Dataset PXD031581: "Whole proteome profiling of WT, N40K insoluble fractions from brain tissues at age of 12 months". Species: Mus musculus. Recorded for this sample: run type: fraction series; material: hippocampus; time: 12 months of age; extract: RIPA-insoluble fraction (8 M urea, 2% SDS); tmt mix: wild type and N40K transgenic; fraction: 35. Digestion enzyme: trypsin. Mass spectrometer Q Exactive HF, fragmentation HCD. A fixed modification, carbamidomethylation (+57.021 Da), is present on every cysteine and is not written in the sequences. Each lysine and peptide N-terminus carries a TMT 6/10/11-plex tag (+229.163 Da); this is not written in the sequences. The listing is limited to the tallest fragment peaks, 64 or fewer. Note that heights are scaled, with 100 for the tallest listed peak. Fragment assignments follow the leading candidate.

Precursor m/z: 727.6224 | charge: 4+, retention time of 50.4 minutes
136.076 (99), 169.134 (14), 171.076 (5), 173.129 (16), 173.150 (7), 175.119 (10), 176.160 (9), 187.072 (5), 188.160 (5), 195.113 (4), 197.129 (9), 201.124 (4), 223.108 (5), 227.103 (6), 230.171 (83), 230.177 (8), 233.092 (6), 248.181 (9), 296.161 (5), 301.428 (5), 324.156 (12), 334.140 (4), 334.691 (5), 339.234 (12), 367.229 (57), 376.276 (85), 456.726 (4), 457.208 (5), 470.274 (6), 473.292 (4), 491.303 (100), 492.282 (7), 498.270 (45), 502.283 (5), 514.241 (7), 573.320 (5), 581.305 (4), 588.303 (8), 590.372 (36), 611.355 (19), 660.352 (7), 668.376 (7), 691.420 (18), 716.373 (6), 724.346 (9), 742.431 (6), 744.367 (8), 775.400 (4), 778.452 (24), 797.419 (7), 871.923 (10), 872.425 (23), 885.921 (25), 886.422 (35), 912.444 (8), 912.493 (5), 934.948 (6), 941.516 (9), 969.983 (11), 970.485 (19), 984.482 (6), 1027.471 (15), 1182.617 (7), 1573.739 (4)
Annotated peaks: 136.076 [Imm-Y], 169.134 [int PV-28], 173.129 [int TV-28], 187.072 [int GE], 195.113 [int PP], 197.129 [int PV], 201.124 [int TV], 227.103 [int PE], 230.171 [cleaved tag], 324.156 [int PPE], 334.691 [b4^2], 339.234 [a1], 367.229 [b1], 376.276 [y1], 456.726 [b6^2], 470.274 [a2], 473.292 [y2-18], 491.303 [y2], 498.270 [b2], 514.241 [b7^2], 573.320 [y13^3], 590.372 [y3], 611.355 [b3], 668.376 [b4], 691.420 [y4], 724.346 [b10^2], 778.452 [y5], 797.419 [b5], 885.921 [b13^2], 886.422 [b13^2 isotope], 912.444 [b6], 941.516 [y6], 1027.471 [b7]
Best hit: HMLGEDDYTRPPEPVYSTVN[Deamidated]K
How sure: near certain
Chemical formula: C123[13C]8H201N29[15N]2O41S; Calculated mass: 2906.4526 Da; Precursor error: +2.7 ppm; Matched intensity: 78%; Backbone bonds with an ion: 16 of 20; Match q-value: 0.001; Protein: Disks large homolog 2 (Dlg2, Q91XM9); Position in protein: 333-353; Observed mass: 2906.460 Da; Order taken from the database: T9-R10, P11-E13, P14-V15